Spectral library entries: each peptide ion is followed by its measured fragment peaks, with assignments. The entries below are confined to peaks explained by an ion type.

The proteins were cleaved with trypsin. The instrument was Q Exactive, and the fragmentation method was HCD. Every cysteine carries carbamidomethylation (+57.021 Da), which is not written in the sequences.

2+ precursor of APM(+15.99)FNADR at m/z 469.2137
70.0660 48 = Imm-P
120.0814 6 = Imm-F
141.1024 29 = a2+
169.0975 13 = b2+
175.1191 31 = y1+
401.6963 32 = y7-CH4SO++
433.6954 100 = y7++
437.2145 13 = parent-CH4SO++
475.2248 11 = y4+
622.2957 33 = y5+
705.3311 14 = y6-CH4SO+
769.3278 17 = y6+
Reliability: almost certain

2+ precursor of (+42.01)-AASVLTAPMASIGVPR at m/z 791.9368
175.1192 10 = y1+
185.0920 7 = b2+
201.1237 6 = internal SI
215.1386 3 = internal LT
254.1135 42 = b3-H2O+
272.1247 16 = b3+
272.1716 16 = y2+
343.1978 4 = a4+
353.1821 62 = b4-H2O+
371.1926 45 = b4+
428.2606 5 = y4+
484.2767 17 = b5+
567.3144 27 = b6-H2O+
585.3252 5 = b6+
628.3799 4 = y6+
638.3521 15 = b7-H2O+
927.5082 100 = y9+
998.5449 25 = y10+
1099.5929 39 = y11+
1194.6588 3 = y12-H2O+
1212.6755 25 = y12+
Reliability: almost certain

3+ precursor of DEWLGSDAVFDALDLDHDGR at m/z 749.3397
159.0918 100 = Imm-W
175.1192 14 = y1+
217.0818 16 = a2+
232.1407 15 = y2+
245.0771 24 = b2+
331.1248 15 = internal GSDA
431.1554 32 = b3+
484.2327 11 = y4+
599.2480 8 = y5+
637.2918 8 = y11++
686.8373 6 = y12++
712.3381 13 = y6+
722.3480 8 = y13++
827.3574 16 = y7+
851.8877 42 = y16++
908.4379 17 = y17++
940.4459 15 = y8+
1011.4839 15 = y9+
1126.5093 22 = y10+
1273.5836 38 = y11+
1372.6504 9 = y12+
Reliability: almost certain